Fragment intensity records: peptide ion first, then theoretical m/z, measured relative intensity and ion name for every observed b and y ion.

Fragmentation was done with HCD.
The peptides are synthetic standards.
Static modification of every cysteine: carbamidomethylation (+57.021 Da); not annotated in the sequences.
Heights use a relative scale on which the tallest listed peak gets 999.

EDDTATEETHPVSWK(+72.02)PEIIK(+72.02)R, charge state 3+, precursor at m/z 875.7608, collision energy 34
175.119 (200) (y1+)
245.077 (35) (b2+)
360.104 (25) (b3+)
375.235 (37) (y2+)
414.253 (140) (y6++)
461.151 (31) (b4+)
488.319 (62) (y3+)
601.403 (153) (y4+)
730.446 (62) (y5+)
817.457 (90) (y12++)
827.499 (999) (y6+)
997.023 (58) (y15++)
1027.615 (152) (y7+)
1047.547 (179) (y16++)
1083.066 (97) (y17++)
1129.428 (32) (b10+)
1133.589 (25) (y18++)
1191.103 (41) (y19++)
1213.694 (94) (y8+)
1300.726 (198) (y9+)
1399.794 (53) (y10+)
1496.847 (541) (y11+)
1633.906 (29) (y12+)

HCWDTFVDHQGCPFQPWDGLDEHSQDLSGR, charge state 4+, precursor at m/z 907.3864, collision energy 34
175.119 (483) (y1+)
232.140 (132) (y2+)
298.097 (856) (b2+)
319.172 (166) (y3+)
400.163 (62) (b9+++)
432.257 (603) (y4+)
450.220 (213) (y8++)
484.176 (94) (b3+)
514.741 (125) (y9++)
547.283 (178) (y5+)
572.255 (97) (y10++)
599.203 (264) (b4+)
599.740 (164) (b9++)
657.308 (338) (y12++)
663.770 (239) (b10++)
675.342 (252) (y6+)
692.280 (201) (b11++)
714.821 (157) (y13++)
762.374 (919) (y7+)
772.296 (546) (b12++)
807.861 (120) (y14++)
847.319 (158) (b6+)
856.387 (999) (y15++)
894.356 (209) (b14++)
899.433 (373) (y8+)
946.388 (178) (b7+)
958.386 (412) (b15++)
1028.476 (413) (y9+)
1042.477 (224) (y18++)
1061.415 (560) (b8+)
1143.503 (504) (y10+)
1151.003 (75) (y20++)
1198.474 (139) (b9+)
1313.608 (552) (y12+)
1428.635 (385) (y13+)
1543.584 (87) (b12+)
1614.714 (150) (y14+)
1711.767 (656) (y15+)

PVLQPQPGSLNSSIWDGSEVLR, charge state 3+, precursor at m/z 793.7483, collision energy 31
175.119 (241) (y1+)
197.128 (236) (b2+)
288.203 (120) (y2+)
310.213 (181) (b3+)
387.271 (61) (y3+)
438.271 (440) (b4+)
516.314 (68) (y4+)
535.324 (65) (b5+)
603.346 (44) (y5+)
660.367 (653) (y6+)
663.382 (561) (b6+)
738.378 (37) (y13++)
760.435 (18) (b7+)
775.394 (601) (y7+)
817.457 (83) (b8+)
858.931 (49) (y16++)
904.489 (117) (b9+)
961.474 (999) (y8+)
1017.573 (162) (b10+)
1074.558 (225) (y9+)
1131.616 (32) (b11+)
1161.590 (140) (y10+)
1218.648 (19) (b12+)
1305.680 (19) (b13+)
1362.665 (85) (y12+)
1475.749 (12) (y13+)

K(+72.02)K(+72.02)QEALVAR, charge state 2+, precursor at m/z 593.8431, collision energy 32
175.119 (225) (y1+)
246.156 (167) (y2+)
265.176 (7) (y5++)
345.224 (104) (y3+)
365.193 (22) (b5++)
393.727 (5) (y7++)
401.239 (338) (b2+)
458.309 (136) (y4+)
493.785 (85) (y8++)
529.346 (303) (y5+)
658.388 (361) (y6+)
729.378 (50) (b5+)
786.447 (999) (y7+)
842.462 (19) (b6+)
941.530 (4) (b7+)
986.563 (266) (y8+)

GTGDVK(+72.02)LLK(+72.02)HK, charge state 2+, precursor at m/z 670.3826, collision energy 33
147.113 (218) (y1+)
159.076 (226) (b2+)
216.098 (26) (b3+)
284.172 (558) (y2+)
331.125 (349) (b4+)
430.193 (127) (b5+)
455.790 (155) (y6++)
484.288 (536) (y3+)
505.324 (213) (y7++)
562.837 (107) (y8++)
591.348 (310) (y9++)
597.372 (512) (y4+)
630.309 (42) (b6+)
641.872 (95) (y10++)
710.456 (759) (y5+)
743.393 (37) (b7+)
856.477 (23) (b8+)
910.572 (999) (y6+)
1009.640 (270) (y7+)
1056.594 (30) (b9+)
1124.667 (111) (y8+)
1181.689 (281) (y9+)
1193.652 (35) (b10+)

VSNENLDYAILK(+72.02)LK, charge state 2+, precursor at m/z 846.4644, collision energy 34
147.113 (999) (y1+)
187.108 (286) (b2+)
260.197 (555) (y2+)
430.193 (184) (b4+)
460.313 (802) (y3+)
573.397 (546) (y4+)
686.481 (312) (y5+)
757.518 (522) (y6+)
920.582 (471) (y7+)
1035.609 (700) (y8+)
1148.693 (331) (y9+)

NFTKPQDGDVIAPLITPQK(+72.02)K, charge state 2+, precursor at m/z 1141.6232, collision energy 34
147.113 (111) (y1+)
262.119 (512) (b2+)
347.229 (487) (y2+)
363.166 (181) (b3+)
572.340 (999) (y4+)
673.388 (402) (y5+)
786.472 (111) (y6+)
996.609 (367) (y8+)
1067.646 (175) (y9+)
1286.638 (166) (b12+)
1791.985 (246) (y16+)